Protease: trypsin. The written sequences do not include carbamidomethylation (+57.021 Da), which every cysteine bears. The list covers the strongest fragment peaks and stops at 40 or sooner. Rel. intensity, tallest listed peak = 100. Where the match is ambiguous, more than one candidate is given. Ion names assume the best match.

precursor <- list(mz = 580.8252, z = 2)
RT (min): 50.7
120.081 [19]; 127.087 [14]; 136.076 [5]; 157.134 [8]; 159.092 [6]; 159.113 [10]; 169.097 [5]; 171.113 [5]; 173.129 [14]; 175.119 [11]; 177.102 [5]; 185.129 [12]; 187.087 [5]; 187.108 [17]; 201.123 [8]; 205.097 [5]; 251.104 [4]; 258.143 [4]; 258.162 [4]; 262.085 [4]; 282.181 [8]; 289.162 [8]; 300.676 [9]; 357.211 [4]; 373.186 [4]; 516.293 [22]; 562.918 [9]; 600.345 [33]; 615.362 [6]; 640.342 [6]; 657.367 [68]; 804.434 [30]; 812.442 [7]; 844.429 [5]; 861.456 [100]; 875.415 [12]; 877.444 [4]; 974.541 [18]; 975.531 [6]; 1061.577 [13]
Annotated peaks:
mz,ion
175.119,y1
289.162,y2
600.345,y5
300.676,y5(2+)
657.367,y6
804.434,y7
861.456,y8
974.541,y9
1061.577,y10
187.108,b2
357.211,b4
844.429,y8-17
169.097,b2-18
282.181,b3-18
640.342,b7-18
159.113,a2
171.113,internal-IG
173.129,internal-SI-28
177.102,internal-GF-28
201.123,internal-SI
205.097,internal-GF
258.143,internal-SIG
120.081,imm. F
Match: VSIGFGPTINR (99%)
Molecular formula: C52H85N15O15
Precursor error: +0.8 ppm
Share of listed intensity explained: 75%
Cleavages seen: 8 of 10
Order not shown by the fragments: P7-I9